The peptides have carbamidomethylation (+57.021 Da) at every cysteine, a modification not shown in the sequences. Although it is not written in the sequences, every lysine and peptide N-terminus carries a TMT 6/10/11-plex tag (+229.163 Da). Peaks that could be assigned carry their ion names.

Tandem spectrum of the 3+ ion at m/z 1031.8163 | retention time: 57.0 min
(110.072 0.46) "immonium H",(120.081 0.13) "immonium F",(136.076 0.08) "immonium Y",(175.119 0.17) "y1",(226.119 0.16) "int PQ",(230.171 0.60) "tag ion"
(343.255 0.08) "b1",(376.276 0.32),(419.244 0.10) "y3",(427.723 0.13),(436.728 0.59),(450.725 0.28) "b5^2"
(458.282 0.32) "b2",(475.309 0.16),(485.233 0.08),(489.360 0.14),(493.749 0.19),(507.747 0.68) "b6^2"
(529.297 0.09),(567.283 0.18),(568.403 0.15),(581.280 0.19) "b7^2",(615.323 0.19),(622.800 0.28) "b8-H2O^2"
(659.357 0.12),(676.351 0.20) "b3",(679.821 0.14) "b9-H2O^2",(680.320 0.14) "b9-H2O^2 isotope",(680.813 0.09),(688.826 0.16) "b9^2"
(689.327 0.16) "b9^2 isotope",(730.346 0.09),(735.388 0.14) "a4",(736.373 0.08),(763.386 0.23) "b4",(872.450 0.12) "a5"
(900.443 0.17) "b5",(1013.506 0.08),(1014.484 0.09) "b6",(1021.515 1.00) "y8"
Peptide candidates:
  LDW[Dioxidation]SHNFTNM[Oxidation]LGYTDPQFTELMR	good
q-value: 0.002
Neutral mass: 3092.427 Da
Residues the ladder does not order: T8-N9, M10-D15, P16-E20, L21-M22

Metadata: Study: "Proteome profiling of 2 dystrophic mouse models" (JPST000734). Origin (species): Mus musculus. Sample conditions: strain: C57BL/6 background; material: tibialis anterior muscle; health: mixed: healthy and Duchenne muscular dystrophy models; time: 16 weeks of age; multiplexed genotypes: wild type, mdx, mdx52 (3 mice each); fraction: IEF fraction 41. Enzyme: trypsin. Instrument used: Q Exactive. Fragmentation used: HCD.